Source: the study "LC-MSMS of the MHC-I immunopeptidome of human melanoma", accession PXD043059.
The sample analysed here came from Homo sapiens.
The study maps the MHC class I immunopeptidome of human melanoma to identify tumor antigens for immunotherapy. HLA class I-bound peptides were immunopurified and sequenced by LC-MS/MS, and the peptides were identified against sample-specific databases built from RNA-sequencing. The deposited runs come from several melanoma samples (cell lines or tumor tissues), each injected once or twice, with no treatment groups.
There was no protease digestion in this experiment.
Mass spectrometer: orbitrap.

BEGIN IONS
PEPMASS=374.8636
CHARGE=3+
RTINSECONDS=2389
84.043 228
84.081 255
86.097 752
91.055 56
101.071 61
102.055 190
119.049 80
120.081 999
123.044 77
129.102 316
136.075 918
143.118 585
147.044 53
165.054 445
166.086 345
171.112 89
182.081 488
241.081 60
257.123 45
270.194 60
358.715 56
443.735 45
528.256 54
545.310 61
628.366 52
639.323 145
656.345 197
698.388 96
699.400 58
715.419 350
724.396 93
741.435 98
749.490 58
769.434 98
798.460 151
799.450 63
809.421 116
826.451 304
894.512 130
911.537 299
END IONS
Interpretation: RIKTEEEAF, strong
Error: -2.4 ppm
Intensity explained: 34%
Backbone bonds with an ion: 4 of 8
Protein: DCN1-like protein 4 (DCUN1D4, Q92564)
Location: 93-101
Organism: Homo sapiens
Order taken from the database: R1-I2, K3-E5
Fragment matches:
84.043,immonium E-H2O
84.081,immonium K-NH3
86.097,immonium L/I
102.055,immonium E
120.081,immonium F
166.086,y1
270.194,b2
443.735,b7^2+
628.366,b5